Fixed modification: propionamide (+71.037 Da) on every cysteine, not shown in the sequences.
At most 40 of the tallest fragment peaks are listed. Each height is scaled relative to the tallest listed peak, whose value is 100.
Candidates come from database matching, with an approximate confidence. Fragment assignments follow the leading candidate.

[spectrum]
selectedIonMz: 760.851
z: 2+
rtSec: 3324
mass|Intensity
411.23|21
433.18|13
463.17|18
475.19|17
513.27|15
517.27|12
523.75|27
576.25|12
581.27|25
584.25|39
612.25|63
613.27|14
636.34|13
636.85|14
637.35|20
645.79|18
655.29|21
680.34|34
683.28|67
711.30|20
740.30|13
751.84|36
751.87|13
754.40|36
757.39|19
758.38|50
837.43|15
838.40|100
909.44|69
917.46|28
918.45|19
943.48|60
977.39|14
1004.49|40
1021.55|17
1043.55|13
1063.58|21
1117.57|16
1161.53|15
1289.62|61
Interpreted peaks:
m/z 475.19: b4
m/z 517.27: y5
m/z 523.75: y10++
m/z 581.27: y11++
m/z 584.25: a5
m/z 612.25: b5
m/z 645.79: y12++
m/z 655.29: a6
m/z 680.34: y6
m/z 683.28: b6
m/z 711.30: y13++
m/z 740.30: b7
m/z 751.84: prec-H2O++
m/z 838.40: y8
m/z 909.44: y9
m/z 1161.53: y11
Best candidate: VMEDHAGTYGLGDR
Probability correct: 99%
Share of listed intensity explained: 51% | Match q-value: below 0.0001 | Protein: Microtubule-associated protein tau (MAPT, P10636) | Species: Homo sapiens | Observed mass: 1519.687 Da | Termini: one end was not made by the enzyme

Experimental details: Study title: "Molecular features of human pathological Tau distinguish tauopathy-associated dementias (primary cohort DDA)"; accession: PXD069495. The sample derives from Homo sapiens. Digestion: trypsin. The measurements were made on timsTOF Pro.